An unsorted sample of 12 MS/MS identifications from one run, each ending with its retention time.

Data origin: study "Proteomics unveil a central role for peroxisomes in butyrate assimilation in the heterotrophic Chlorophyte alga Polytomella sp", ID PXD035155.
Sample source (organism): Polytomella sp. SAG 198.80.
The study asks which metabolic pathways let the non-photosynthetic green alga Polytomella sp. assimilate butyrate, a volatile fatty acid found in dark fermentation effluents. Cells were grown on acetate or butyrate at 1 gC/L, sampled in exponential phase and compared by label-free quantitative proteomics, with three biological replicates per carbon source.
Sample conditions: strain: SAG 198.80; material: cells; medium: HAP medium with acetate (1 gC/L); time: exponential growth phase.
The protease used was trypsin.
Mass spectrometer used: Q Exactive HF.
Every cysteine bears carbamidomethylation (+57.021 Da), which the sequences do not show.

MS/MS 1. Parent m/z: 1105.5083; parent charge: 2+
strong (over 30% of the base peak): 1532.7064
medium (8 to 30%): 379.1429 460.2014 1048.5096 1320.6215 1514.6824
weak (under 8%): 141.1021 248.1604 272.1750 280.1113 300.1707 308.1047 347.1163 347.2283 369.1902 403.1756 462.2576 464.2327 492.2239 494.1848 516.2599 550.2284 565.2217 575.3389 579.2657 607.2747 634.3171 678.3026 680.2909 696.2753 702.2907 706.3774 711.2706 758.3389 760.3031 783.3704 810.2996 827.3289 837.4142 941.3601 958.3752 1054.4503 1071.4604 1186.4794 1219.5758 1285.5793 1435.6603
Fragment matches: 248.1604 is y2+ | 272.1750 is a2+ | 280.1113 is int(CF-CO) | 300.1707 is b2+ | 308.1047 is int(CF) | 347.1163 is int(WC) | 347.2283 is y3+ | 379.1429 is int(CFA) | 460.2014 is b3+ | 462.2576 is y4+ | 494.1848 is int(WCF) | 565.2217 is int(WCFA) | 575.3389 is y5+ | 607.2747 is b4+ | 678.3026 is b5+ | 702.2907 is int(PNMMID) | 706.3774 is y6+ | 758.3389 is y14-NH3++ | 837.4142 is y7+ | 1048.5096 is y9+ | 1219.5758 is y11+ | 1320.6215 is y12+ | 1435.6603 is y13+ | 1514.6824 is y14-H2O+ | 1532.7064 is y14+
Top candidate: IWCFAPDTNGPNMMIDVTK
Estimated probability: 99%
Lower-ranked matches: none found
RT (min): 49.6

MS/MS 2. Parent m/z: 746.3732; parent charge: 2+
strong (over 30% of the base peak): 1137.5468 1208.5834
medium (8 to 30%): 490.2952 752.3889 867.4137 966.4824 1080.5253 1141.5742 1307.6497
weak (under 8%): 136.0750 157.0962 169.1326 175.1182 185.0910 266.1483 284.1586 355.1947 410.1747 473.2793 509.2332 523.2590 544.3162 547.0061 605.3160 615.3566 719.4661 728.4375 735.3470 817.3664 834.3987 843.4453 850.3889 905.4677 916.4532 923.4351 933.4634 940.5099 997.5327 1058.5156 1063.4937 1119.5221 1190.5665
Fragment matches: 157.0962 is a2+ | 175.1182 is y1+ | 185.0910 is b2+ | 266.1483 is b3-H2O+ | 284.1586 is b3+ | 355.1947 is b4+ | 490.2952 is y4+ | 509.2332 is b6-NH3+ | 605.3160 is y5+ | 752.3889 is y6+ | 850.3889 is y7-NH3+ | 867.4137 is y7+ | 966.4824 is y8+ | 1063.4937 is y9-NH3+ | 1080.5253 is y9+ | 1137.5468 is y10+ | 1190.5665 is y11-H2O+ | 1208.5834 is y11+ | 1307.6497 is y12+
Top candidate: SPVAGNVDFDTLTR
Estimated probability: 99%
Lower-ranked matches: none found
RT (min): 29.6

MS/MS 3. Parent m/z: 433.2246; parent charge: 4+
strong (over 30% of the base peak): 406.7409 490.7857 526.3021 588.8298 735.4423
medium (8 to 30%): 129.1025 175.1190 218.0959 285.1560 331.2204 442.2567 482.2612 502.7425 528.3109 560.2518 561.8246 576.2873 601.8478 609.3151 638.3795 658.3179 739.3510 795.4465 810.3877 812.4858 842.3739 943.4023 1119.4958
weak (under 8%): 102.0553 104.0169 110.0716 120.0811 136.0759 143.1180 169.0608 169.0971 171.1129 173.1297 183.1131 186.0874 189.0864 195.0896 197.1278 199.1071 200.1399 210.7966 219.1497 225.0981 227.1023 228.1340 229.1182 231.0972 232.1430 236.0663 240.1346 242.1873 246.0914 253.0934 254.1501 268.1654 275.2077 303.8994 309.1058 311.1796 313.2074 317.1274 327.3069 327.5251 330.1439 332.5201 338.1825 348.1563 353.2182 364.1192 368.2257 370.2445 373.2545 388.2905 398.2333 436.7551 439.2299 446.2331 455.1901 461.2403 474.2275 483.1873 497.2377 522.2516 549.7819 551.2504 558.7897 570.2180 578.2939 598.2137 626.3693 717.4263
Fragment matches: 102.0553 is immonium E | 110.0716 is immonium H | 129.1025 is y1-H2O+ | 136.0759 is immonium Y | 143.1180 is a2+ | 171.1129 is b2+ | 275.2077 is y2+ | 285.1560 is b3+ | 311.1796 is y5-NH3++ | 368.2257 is y6++ | 370.2445 is a4+ | 388.2905 is y3+ | 398.2333 is b4+ | 436.7551 is y7++ | 549.7819 is y9-H2O++ | 558.7897 is y9++ | 609.3151 is y10++ | 638.3795 is y5+ | 658.3179 is y11-NH3++ | 717.4263 is y6-H2O+ | 735.4423 is y6+
Top candidate: VANLDTEDHPSYLKK
Estimated probability: 99%
Lower-ranked matches: none found
RT (min): 11.8

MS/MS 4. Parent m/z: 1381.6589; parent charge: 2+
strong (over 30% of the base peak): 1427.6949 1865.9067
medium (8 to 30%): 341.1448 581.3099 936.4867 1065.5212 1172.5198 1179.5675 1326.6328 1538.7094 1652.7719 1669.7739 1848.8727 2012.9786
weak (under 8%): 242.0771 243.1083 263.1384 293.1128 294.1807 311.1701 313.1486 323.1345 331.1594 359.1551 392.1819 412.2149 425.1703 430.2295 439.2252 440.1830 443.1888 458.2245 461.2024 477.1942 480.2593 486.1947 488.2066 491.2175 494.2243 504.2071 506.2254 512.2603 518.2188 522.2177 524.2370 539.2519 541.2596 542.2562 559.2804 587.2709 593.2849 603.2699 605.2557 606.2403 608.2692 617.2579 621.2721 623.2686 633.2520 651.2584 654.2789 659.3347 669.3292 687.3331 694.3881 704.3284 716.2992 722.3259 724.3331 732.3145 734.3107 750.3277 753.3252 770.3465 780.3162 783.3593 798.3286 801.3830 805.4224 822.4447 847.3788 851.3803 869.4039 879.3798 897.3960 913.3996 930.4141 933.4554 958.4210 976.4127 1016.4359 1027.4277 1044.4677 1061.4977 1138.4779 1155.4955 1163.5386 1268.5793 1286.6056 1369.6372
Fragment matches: 243.1083 is int(NQ) | 263.1384 is int(VY) | 293.1128 is int(YE) | 294.1807 is y2+ | 311.1701 is int(PVN) | 331.1594 is a4+ | 341.1448 is b4-H2O+ | 359.1551 is b4+ | 392.1819 is int(VYE) | 430.2295 is a5+ | 439.2252 is int(PVNQ) | 440.1830 is int(YEF) | 458.2245 is b5+ | 480.2593 is y3+ | 486.1947 is int(NENQ) | 581.3099 is y4+ | 603.2699 is b6-H2O+ | 694.3881 is y5+ | 732.3145 is b7-H2O+ | 750.3277 is b7+ | 805.4224 is y6-NH3+ | 822.4447 is y6+ | 869.4039 is a8+ | 879.3798 is b8-H2O+ | 897.3960 is b8+ | 933.4554 is y15++ | 936.4867 is y7+ | 1065.5212 is y8+ | 1179.5675 is y9+ | 1326.6328 is y10+ | 1427.6949 is y11+ | 1538.7094 is y12-NH3+ | 1652.7719 is y13-NH3+ | 1669.7739 is y13+ | 1848.8727 is y15-NH3+ | 1865.9067 is y15+ | 2012.9786 is y16+
Top candidate: VDGSVYEFPVNQTFNENQITWFK
Estimated probability: 99%
Lower-ranked matches: none found
RT (min): 55.4

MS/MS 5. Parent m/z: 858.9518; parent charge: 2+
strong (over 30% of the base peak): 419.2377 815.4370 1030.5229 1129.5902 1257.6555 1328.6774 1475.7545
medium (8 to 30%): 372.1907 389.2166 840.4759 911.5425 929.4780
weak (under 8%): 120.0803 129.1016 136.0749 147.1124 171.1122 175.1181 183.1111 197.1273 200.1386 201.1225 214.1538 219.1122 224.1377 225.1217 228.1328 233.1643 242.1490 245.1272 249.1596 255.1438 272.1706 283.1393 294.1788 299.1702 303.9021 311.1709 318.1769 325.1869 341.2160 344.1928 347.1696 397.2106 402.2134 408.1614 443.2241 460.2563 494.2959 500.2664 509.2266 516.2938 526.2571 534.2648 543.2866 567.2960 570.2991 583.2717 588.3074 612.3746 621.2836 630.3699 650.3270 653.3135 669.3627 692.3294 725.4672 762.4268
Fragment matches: 120.0803 is immonium F | 175.1181 is y1+ | 183.1111 is int(VT-H2O) | 200.1386 is int(QV-CO) | 201.1225 is int(VT) | 214.1538 is a2+ | 219.1122 is int(FA) | 224.1377 is b2-H2O+ | 225.1217 is b2-NH3+ | 228.1328 is int(QV) | 242.1490 is b2+ | 245.1272 is int(PF) | 283.1393 is int(NPA) | 299.1702 is int(AQV) | 347.1696 is int(FAQ) | 372.1907 is b3-NH3+ | 389.2166 is b3+ | 402.2134 is y3-NH3+ | 419.2377 is y3+ | 443.2241 is b4-NH3+ | 460.2563 is b4+ | 534.2648 is y4+ | 570.2991 is b5-H2O+ | 588.3074 is b5+ | 669.3627 is b6-H2O+ | 815.4370 is y7+ | 929.4780 is y8+ | 1030.5229 is y9+ | 1129.5902 is y10+ | 1257.6555 is y11+ | 1328.6774 is y12+ | 1475.7545 is y13+
Top candidate: QLFAQVTNPAIDPFR
Estimated probability: 98%
Lower-ranked matches: none found
RT (min): 46.7

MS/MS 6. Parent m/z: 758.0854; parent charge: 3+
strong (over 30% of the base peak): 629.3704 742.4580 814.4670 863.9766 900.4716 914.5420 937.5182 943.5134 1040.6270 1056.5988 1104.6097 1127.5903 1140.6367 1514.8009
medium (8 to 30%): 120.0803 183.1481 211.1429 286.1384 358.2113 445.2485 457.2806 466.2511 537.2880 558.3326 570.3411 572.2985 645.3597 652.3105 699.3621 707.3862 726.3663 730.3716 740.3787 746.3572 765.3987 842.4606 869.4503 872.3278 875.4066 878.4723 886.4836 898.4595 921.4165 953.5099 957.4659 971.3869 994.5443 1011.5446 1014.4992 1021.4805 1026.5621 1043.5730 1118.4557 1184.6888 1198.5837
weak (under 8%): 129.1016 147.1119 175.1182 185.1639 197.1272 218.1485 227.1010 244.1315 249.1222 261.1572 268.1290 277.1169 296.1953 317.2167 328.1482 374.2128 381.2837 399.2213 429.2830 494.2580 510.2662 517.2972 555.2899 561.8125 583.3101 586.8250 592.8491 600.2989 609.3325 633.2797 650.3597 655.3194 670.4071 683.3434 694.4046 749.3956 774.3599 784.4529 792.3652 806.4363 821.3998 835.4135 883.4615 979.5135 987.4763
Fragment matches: 120.0803 is immonium F | 129.1016 is y1-H2O+ | 147.1119 is y1+ | 218.1485 is y2+ | 268.1290 is b3-H2O+ | 286.1384 is b3+ | 317.2167 is y3+ | 358.2113 is int(PLF) | 399.2213 is b4+ | 457.2806 is int(PLFV) | 517.2972 is y5+ | 592.8491 is y12++ | 645.3597 is b6+ | 650.3597 is y13++ | 707.3862 is y14++ | 749.3956 is b14-NH3++ | 863.9766 is y17++ | 878.4723 is b17++ | 886.4836 is y9+ | 937.5182 is y18++ | 943.5134 is y10+ | 1056.5988 is y11+ | 1184.6888 is y12+ | 1514.8009 is b14+
Top candidate: STPLFVITNDKIGQLGAAEVAK
Estimated probability: 99%
Lower-ranked matches: none found
RT (min): 42.6

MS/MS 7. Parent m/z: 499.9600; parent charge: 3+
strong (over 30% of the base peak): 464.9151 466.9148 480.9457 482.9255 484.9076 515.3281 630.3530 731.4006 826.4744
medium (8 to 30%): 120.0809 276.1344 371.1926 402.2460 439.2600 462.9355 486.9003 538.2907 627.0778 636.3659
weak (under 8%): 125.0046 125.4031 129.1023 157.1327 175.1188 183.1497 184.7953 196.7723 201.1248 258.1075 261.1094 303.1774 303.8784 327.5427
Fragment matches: 175.1188 is y1+ | 258.1075 is b2+ | 303.1774 is y2+ | 371.1926 is b3+ | 402.2460 is y3+ | 515.3281 is y4+ | 538.2907 is b5-NH3+ | 630.3530 is y5+ | 636.3659 is b6-H2O+ | 731.4006 is y6+ | 826.4744 is y7-H2O+
Top candidate: QELIAVLTDLVQR
Estimated probability: 99%
Lower-ranked matches: none found
RT (min): 61.6

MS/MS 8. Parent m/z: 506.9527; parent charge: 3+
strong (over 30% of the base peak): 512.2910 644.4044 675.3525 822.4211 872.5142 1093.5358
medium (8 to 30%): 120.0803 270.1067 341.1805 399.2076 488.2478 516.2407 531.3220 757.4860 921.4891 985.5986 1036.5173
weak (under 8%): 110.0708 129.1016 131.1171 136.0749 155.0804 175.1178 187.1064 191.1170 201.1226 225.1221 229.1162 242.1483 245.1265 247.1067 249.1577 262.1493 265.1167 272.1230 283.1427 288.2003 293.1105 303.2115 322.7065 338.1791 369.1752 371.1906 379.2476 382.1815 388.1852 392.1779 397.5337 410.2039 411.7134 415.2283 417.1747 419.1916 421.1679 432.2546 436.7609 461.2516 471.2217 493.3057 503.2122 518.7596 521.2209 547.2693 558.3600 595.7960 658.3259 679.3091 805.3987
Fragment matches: 136.0749 is immonium Y | 175.1178 is y1+ | 225.1221 is b2-NH3+ | 242.1483 is b2+ | 303.2115 is y2+ | 322.7065 is y5++ | 371.1906 is b3+ | 379.2476 is y6++ | 392.1779 is int(YID) | 415.2283 is y3-NH3+ | 421.1679 is int(QEY) | 432.2546 is y3+ | 436.7609 is y7++ | 493.3057 is y8++ | 516.2407 is b4-H2O+ | 521.2209 is int(EYID) | 531.3220 is y4+ | 644.4044 is y5+ | 757.4860 is y6+ | 872.5142 is y7+ | 985.5986 is y8+
Top candidate: LQEYIDILVEKR
Estimated probability: 99%
Lower-ranked matches: none found
RT (min): 35.9

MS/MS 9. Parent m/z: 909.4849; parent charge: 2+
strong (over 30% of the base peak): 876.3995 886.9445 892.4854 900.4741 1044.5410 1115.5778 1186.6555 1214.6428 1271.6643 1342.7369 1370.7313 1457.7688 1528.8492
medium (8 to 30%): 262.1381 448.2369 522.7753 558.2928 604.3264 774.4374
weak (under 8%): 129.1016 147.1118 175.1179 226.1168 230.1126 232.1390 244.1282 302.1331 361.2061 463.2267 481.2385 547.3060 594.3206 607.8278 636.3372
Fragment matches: 129.1016 is y1-H2O+ | 147.1118 is y1+ | 244.1282 is y2-H2O+ | 262.1381 is y2+ | 302.1331 is int(SVD) | 361.2061 is y3+ | 448.2369 is y4+ | 522.7753 is b10++ | 547.3060 is y5+ | 558.2928 is b11++ | 604.3264 is y6+ | 607.8278 is b12++ | 636.3372 is b13++ | 774.4374 is y8+ | 900.4741 is prec-H2O++ | 1044.5410 is b10+ | 1115.5778 is b11+ | 1186.6555 is a12+ | 1214.6428 is b12+ | 1271.6643 is b13+ | 1342.7369 is a14+ | 1370.7313 is b14+ | 1457.7688 is b15+
Top candidate: RPYLTGLGADAVGVSVDK
Estimated probability: 99%
Lower-ranked matches: none found
RT (min): 28.4

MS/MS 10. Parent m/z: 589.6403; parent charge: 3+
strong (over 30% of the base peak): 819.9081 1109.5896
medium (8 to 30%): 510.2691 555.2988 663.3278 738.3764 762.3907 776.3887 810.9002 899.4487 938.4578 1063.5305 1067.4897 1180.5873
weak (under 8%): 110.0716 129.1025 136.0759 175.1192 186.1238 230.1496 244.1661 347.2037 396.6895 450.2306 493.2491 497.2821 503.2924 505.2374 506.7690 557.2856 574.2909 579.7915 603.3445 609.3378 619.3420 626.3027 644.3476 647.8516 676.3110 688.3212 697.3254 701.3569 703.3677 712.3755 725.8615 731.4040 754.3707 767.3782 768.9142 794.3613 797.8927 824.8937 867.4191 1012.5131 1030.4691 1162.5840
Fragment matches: 136.0759 is immonium Y | 175.1192 is y1+ | 347.2037 is y3+ | 510.2691 is y4+ | 579.7915 is b10++ | 609.3378 is y5+ | 725.8615 is y12++ | 738.3764 is y6+ | 767.3782 is y13-H2O++ | 776.3887 is y13++ | 810.9002 is y14-H2O++ | 819.9081 is y14++ | 867.4191 is y7+ | 938.4578 is y8+ | 1012.5131 is b9-NH3+ | 1067.4897 is y9+ | 1162.5840 is y10-H2O+ | 1180.5873 is y10+
Top candidate: KSTNRLEAEEVYTAR
Estimated probability: 99%
Lower-ranked matches: none found
RT (min): 11.7

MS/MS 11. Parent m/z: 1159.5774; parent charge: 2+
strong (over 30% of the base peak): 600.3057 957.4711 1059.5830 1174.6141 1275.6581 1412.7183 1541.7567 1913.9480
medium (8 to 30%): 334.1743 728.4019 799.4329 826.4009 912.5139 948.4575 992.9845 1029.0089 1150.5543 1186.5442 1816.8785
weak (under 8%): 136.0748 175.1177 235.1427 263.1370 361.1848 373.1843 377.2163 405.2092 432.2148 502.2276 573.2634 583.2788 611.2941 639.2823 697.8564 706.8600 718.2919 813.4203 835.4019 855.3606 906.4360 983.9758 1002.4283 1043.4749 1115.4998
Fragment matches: 136.0748 is immonium Y | 175.1177 is y1+ | 235.1427 is a2+ | 263.1370 is b2+ | 334.1743 is b3+ | 361.1848 is y3+ | 373.1843 is int(PFQ) | 377.2163 is a4+ | 405.2092 is b4+ | 432.2148 is y4+ | 502.2276 is int(PFQE) | 583.2788 is y6-NH3+ | 600.3057 is y6+ | 639.2823 is int(PFQEH) | 697.8564 is y13-H2O++ | 706.8600 is y13++ | 728.4019 is y7+ | 799.4329 is y8+ | 826.4009 is y15-H2O++ | 835.4019 is y15++ | 906.4360 is b8+ | 912.5139 is y9+ | 948.4575 is y17-H2O++ | 957.4711 is y17++ | 983.9758 is y18-H2O++ | 992.9845 is y18++ | 1043.4749 is b9+ | 1059.5830 is y10+ | 1150.5543 is prec-H2O++ | 1174.6141 is y11+ | 1275.6581 is y12+ | 1412.7183 is y13+ | 1541.7567 is y14+ | 1816.8785 is y16+ | 1913.9480 is y17+
Top candidate: YVAAPFQEHTDFLAKPAAGER
Estimated probability: 99%
Lower-ranked matches: none found
RT (min): 26.3

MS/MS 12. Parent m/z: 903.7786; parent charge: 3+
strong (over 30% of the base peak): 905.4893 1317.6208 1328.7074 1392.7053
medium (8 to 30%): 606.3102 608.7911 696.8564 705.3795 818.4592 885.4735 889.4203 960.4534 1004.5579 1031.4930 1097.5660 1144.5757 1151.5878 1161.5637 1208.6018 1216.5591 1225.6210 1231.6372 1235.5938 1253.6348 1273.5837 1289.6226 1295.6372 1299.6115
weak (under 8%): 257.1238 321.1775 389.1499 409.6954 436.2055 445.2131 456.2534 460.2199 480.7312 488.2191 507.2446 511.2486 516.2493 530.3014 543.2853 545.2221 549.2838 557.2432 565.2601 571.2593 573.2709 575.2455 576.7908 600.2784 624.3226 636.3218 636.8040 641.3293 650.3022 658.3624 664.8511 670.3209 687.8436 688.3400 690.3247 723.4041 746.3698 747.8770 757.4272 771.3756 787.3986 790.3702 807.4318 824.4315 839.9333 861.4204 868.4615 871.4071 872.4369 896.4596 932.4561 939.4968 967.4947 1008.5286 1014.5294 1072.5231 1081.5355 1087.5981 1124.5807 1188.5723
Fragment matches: 257.1238 is int(AAN) | 321.1775 is y3+ | 389.1499 is int(PSGM[Oxidation]) | 409.6954 is b7++ | 436.2055 is y4+ | 445.2131 is b8++ | 456.2534 is b4+ | 480.7312 is b9++ | 488.2191 is int(PSGM[Oxidation]V) | 507.2446 is b10-H2O++ | 516.2493 is b10++ | 543.2853 is b5+ | 549.2838 is y5+ | 573.2709 is b11++ | 575.2455 is int(PSGM[Oxidation]VS) | 600.2784 is b12-NH3++ | 606.3102 is y6+ | 608.7911 is b12++ | 650.3022 is b13-H2O++ | 664.8511 is y14-CH4SO++ | 687.8436 is y14-H2O++ | 688.3400 is y7-NH3+ | 690.3247 is b6+ | 696.8564 is y14++ | 705.3795 is y7+ | 818.4592 is y8+ | 861.4204 is a8+ | 871.4071 is b8-H2O+ | 889.4203 is b8+ | 896.4596 is b9-CH4SO+ | 905.4893 is y9+ | 932.4561 is a9+ | 960.4534 is b9+ | 967.4947 is b10-CH4SO+ | 1004.5579 is y10+ | 1031.4930 is b10+ | 1072.5231 is b22-NH3++ | 1081.5355 is b11-CH4SO+ | 1087.5981 is y11-CH4SO+ | 1151.5878 is y11+ | 1188.5723 is a12+ | 1208.6018 is y12+ | 1216.5591 is b12+ | 1273.5837 is b26-NH3++ | 1289.6226 is y26-H2O++ | 1295.6372 is y13+ | 1299.6115 is b13-H2O+ | 1317.6208 is b13+ | 1328.7074 is y14-CH4SO+ | 1392.7053 is y14+
Top candidate: IRGESM[Oxidation]QAAANATPSGM[Oxidation]VSIVGLDSSK
Estimated probability: 99%
Lower-ranked matches: none found
RT (min): 21.4